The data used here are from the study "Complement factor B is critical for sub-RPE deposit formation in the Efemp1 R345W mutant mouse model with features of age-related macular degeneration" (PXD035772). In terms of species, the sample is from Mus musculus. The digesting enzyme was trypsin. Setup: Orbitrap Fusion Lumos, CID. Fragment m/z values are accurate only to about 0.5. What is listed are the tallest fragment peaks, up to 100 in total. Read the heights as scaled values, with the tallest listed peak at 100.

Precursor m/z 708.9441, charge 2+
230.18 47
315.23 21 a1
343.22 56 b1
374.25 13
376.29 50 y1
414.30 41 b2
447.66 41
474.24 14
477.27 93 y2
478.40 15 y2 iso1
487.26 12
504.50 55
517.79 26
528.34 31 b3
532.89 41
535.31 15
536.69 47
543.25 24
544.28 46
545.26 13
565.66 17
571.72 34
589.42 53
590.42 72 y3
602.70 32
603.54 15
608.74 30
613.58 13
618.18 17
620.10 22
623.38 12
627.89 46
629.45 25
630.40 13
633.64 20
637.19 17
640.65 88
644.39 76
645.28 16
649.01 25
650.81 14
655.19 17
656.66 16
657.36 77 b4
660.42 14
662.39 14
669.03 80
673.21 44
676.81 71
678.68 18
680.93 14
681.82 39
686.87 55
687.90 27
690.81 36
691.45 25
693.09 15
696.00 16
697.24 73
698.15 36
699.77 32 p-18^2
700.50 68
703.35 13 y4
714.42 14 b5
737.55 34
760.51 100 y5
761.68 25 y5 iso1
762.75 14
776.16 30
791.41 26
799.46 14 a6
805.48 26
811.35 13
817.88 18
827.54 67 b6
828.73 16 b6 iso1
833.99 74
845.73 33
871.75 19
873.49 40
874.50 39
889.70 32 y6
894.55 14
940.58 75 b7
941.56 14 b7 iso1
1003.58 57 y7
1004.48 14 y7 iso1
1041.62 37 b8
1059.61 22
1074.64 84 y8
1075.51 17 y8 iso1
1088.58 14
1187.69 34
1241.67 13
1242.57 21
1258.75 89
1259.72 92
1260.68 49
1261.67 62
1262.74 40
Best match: [TMT6plex]-LANEGLITK[TMT6plex]
Probability correct: 99%
Elemental formula: C58[13C]8H115N13[15N]2O18 | Monoisotopic mass: 1415.8754 Da | Mass error: -1.2 ppm | Cleavages seen: 8 of 8 | Protein match: Ras GTPase-activating-like protein IQGAP1 (Iqgap1, Q9JKF1) | Organism: Mus musculus | Measured neutral mass: 1415.874 Da | Specificity: one end was not made by the enzyme